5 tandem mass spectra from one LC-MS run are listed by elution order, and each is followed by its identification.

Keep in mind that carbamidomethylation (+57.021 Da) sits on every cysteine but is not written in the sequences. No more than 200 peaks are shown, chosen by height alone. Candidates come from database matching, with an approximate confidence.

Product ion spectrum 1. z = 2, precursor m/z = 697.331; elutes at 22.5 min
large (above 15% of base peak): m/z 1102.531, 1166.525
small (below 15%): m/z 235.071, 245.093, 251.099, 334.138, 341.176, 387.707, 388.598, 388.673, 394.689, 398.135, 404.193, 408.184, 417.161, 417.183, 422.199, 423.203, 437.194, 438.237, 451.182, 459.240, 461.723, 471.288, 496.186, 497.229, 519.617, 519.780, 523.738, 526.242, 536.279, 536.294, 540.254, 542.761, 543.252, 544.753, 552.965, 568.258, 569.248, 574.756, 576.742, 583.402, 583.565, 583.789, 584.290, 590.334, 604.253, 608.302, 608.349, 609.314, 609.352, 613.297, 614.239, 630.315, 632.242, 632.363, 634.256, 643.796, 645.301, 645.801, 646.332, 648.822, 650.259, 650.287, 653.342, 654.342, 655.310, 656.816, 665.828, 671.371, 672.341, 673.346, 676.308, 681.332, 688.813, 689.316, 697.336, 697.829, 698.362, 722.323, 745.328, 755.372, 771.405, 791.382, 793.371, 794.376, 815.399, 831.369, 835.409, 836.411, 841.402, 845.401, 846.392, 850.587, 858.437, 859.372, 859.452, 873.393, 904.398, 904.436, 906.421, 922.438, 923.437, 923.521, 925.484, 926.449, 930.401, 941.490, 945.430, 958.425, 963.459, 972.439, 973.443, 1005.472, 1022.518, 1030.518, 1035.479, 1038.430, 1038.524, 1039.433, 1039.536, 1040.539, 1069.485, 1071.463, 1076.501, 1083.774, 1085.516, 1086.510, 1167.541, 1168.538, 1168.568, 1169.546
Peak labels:
1166.525 → y9
1102.531 → y9-64
1005.472 → y8-64
632.242 → int PM[Oxidation]SYH
745.328 → int PM[Oxidation]SYHI
608.349 → y5-64
771.405 → y6-64
461.723 → y7^2
835.409 → y6
859.372 → b7
422.199 → y3
836.411 → y6 13C
609.352 → y5-64 13C
471.288 → y4-64
404.193 → y3-18
904.436 → y7-18
922.438 → y7
398.135 → int M[Oxidation]SY
672.341 → y5
526.242 → y8-18^2
574.756 → y9-18^2
688.813 → prec-17^2
423.203 → y3 13C
655.310 → y5-17
858.437 → y7-64
1069.485 → y8
Rank 1: NIPM[Oxidation]SYHIQM[Oxidation]K
Estimated confidence: very high
Modifications: oxidation on M4 and oxidation on M10
Chemical formula: C60H96N16O18S2
Bonds covered: 7 of 10
Measured neutral mass: 1392.647 Da

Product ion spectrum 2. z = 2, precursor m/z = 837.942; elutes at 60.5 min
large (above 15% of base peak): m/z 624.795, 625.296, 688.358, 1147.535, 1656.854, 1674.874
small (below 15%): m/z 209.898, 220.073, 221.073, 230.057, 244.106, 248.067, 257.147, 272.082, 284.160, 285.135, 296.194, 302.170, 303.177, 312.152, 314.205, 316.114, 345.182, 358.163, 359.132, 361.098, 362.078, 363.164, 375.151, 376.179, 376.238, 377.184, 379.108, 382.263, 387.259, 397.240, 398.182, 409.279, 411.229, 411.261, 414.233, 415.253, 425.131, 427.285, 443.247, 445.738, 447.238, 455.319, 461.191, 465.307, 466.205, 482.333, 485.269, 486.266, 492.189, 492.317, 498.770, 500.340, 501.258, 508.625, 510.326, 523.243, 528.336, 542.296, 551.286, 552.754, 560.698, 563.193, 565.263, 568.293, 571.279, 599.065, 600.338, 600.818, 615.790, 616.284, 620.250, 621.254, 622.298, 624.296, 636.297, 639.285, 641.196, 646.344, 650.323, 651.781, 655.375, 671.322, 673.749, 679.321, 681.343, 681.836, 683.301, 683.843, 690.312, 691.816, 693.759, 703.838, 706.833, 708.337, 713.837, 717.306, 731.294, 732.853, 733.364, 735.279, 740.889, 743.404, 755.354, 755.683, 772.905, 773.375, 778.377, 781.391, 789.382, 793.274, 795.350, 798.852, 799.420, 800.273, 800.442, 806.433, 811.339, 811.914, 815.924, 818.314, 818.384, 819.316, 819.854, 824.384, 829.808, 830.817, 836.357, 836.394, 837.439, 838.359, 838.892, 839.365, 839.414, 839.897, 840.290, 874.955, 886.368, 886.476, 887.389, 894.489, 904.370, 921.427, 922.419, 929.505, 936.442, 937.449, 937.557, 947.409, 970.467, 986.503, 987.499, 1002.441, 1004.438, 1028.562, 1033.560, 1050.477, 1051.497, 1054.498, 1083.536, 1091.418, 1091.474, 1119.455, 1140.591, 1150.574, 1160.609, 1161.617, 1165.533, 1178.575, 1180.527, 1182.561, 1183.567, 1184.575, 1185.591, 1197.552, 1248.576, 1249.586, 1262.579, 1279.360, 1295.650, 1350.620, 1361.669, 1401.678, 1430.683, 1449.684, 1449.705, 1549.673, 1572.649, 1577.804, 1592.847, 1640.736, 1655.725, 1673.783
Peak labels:
1147.535 → y10
624.795 → y11^2
625.296 → y11^2 13C
688.358 → y6
415.253 → int LSLT
1083.536 → y10-64
528.336 → b5
510.326 → b5-18
1430.683 → y13-18
671.322 → y6-17
1184.575 → y11-64
936.442 → y8
1249.586 → y11 13C
302.170 → int SLT
296.194 → b3-18
1248.576 → y11
461.191 → y4-17
409.279 → b4-18
937.449 → y8 13C
314.205 → b3
1050.477 → y9
427.285 → b4
615.790 → y11-18^2
781.391 → y14^2
284.160 → int SLT-18
1361.669 → y12
500.340 → a5
681.343 → y12^2
616.284 → y11-17^2
565.263 → y10-18^2
886.476 → b8
Rank 1: ILSLTPNM[Oxidation]TPLSESR
Estimated confidence: very high
Modifications: oxidation on M8
Chemical formula: C71H123N19O25S
Bonds covered: 8 of 14
Measured neutral mass: 1673.869 Da
Likely co-fragmented peptide: CSMIQDTITTFNNK (2+), giving b2 248.067, b3 379.108, b4 492.189, b5 620.250, b6 735.279, y7 837.439

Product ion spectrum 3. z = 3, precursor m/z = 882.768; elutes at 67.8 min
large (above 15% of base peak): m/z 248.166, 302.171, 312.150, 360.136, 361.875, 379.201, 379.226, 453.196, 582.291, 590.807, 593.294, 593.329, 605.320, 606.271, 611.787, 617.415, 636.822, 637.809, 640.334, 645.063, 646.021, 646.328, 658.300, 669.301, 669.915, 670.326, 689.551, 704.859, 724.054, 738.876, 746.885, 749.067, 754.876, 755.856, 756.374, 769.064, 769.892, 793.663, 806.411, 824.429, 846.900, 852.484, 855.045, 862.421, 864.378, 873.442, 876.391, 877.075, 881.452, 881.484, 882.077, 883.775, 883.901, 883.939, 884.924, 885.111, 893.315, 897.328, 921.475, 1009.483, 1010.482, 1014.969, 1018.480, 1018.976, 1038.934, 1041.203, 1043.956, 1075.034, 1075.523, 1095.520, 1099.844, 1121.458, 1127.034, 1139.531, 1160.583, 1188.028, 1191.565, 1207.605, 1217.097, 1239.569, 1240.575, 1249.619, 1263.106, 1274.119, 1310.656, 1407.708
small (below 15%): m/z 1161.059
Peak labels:
611.787 → y11-17^2
754.876 → b14^2
1018.976 → b19-18^2 13C
1075.034 → b20-18^2
646.328 → b12-17^2
1018.480 → b19-18^2
312.150 → b3-17
806.411 → y7-17
360.136 → int TEE
1009.483 → y9
593.329 → y5
862.421 → y8-18
1095.520 → y20^2
755.856 → y14^2
877.075 → prec-17^3
1010.482 → y9 13C
1207.605 → b11
302.171 → int TVT
1239.569 → y11
658.300 → b6
1191.565 → b22-17^2
1407.708 → b13
379.201 → y3
Rank 1: TNLQNSLHVEATVTEEGTEITMTK
Estimated confidence: high
Modifications: none
Chemical formula: C110H184N30O43S
Bonds covered: 9 of 23
Measured neutral mass: 2645.282 Da

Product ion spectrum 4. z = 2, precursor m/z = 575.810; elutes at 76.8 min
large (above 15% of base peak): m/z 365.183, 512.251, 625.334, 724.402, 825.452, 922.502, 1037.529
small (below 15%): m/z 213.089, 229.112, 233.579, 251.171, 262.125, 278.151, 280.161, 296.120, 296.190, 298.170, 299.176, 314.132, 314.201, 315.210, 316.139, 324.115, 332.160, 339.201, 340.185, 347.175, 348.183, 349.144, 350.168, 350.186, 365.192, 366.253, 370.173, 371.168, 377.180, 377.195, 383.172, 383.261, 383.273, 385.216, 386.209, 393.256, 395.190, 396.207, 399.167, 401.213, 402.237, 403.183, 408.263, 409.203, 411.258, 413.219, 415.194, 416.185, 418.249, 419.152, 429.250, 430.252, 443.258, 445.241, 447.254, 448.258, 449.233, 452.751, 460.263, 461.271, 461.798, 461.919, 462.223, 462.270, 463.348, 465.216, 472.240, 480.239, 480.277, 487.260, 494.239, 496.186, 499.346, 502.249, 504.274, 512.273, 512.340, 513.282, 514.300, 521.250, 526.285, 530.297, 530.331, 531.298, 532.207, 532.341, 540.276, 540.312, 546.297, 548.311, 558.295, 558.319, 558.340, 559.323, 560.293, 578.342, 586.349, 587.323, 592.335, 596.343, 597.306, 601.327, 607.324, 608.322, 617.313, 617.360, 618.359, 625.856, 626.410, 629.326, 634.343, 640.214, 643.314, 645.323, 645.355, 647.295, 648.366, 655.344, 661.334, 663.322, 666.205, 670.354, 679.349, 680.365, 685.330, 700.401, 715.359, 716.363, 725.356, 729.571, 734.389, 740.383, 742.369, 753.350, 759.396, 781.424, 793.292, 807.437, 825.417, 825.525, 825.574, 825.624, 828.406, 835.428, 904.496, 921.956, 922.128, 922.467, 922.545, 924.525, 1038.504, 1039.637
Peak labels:
825.452 → y7
724.402 → y6
625.334 → y5
922.502 → y8
512.251 → y4
365.183 → y3
1037.529 → y9
296.120 → int DPT-18
411.258 → int PTVL
807.437 → y7-18
494.239 → y4-18
526.285 → b5
904.496 → y8-18
278.151 → y2
645.355 → int PTVLFS
461.271 → int TVLF
607.324 → y5-18
347.175 → y3-18
452.751 → y8-18^2
608.322 → y5-18 13C
314.132 → int DPT
409.203 → b4-18
447.254 → int VLFS
Rank 1: IDPTVLFSMK
Estimated confidence: very high
Modifications: none
Chemical formula: C53H87N11O15S
Bonds covered: 8 of 9
Measured neutral mass: 1149.605 Da

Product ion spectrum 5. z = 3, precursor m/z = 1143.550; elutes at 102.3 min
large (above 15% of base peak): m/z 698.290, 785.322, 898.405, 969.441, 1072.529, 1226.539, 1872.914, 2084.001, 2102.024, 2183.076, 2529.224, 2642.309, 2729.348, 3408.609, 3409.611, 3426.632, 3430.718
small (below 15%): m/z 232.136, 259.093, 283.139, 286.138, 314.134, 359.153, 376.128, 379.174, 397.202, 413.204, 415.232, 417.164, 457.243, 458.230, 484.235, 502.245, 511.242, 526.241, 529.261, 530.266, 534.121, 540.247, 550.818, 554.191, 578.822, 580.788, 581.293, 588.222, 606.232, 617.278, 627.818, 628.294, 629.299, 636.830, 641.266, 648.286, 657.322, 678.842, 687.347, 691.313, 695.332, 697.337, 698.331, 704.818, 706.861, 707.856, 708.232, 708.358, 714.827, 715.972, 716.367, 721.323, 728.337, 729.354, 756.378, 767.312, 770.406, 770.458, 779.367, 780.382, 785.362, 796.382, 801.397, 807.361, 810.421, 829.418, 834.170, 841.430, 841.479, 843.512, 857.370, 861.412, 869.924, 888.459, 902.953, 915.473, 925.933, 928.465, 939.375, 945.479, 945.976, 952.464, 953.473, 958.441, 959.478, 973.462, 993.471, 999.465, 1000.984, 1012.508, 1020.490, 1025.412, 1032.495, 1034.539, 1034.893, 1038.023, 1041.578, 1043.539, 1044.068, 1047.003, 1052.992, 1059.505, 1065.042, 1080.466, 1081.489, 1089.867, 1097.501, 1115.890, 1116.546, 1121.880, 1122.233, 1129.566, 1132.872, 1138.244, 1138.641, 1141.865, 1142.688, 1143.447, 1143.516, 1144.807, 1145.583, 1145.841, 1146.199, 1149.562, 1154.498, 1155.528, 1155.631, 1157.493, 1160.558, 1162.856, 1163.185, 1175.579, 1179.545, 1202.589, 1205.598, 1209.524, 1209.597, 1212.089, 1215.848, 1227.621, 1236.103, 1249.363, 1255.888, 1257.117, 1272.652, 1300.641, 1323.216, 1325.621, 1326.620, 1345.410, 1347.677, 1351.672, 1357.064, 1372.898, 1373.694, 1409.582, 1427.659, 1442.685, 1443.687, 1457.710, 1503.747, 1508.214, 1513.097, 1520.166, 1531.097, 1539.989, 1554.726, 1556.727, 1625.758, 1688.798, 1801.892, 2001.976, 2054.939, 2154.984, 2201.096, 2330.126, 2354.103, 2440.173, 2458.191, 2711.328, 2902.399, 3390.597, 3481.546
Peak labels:
1072.529 → b10
1801.892 → b17
1688.798 → b16
526.241 → y4
1272.652 → b12
1373.694 → b13
379.174 → y3
2902.399 → y27-17
413.204 → b4
695.332 → b7
796.382 → b8
581.293 → b6
779.367 → b8-17
232.136 → y2
691.313 → y13-17^2
Rank 1: VPDTPANTYISITGEEITQTVEQAISGSFM[Oxidation]GR
Estimated confidence: high
Modifications: oxidation on M30
Chemical formula: C147H234N38O54S
Bonds covered: 12 of 31
Measured neutral mass: 3427.628 Da

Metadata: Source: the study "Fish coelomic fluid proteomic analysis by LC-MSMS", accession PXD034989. Digestion enzyme: trypsin. Instrument: timsTOF Pro.